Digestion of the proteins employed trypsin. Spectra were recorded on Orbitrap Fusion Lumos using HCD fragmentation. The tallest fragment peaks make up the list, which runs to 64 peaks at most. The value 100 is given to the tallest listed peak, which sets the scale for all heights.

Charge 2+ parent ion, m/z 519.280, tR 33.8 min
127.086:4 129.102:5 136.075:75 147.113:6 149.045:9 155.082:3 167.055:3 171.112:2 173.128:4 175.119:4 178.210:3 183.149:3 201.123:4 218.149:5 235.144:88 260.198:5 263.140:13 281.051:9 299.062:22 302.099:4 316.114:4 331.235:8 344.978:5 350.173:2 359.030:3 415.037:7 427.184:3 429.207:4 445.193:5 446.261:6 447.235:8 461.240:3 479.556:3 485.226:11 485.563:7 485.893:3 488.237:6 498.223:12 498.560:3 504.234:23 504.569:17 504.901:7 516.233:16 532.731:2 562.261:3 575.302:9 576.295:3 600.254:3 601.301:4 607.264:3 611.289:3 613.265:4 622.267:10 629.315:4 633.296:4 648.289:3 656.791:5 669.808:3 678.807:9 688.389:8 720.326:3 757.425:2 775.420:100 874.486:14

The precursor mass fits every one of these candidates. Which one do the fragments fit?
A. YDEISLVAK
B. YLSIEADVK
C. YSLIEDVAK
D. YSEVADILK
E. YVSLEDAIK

E

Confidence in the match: 99%
Annotation: y7+ = 775.420, a2+ = 235.144, immonium Y = 136.075, y8+ = 874.486, b2+ = 263.140, y5+ = 575.302, y6+ = 688.389, y3+ = 331.235, y1+ = 147.113, y4+ = 446.261, int(SLED) = 445.193, y2+ = 260.198, y1-H2O+ = 129.102, int(SL) = 201.123, int(EDA) = 316.114, int(SL-CO) = 173.128, b3+ = 350.173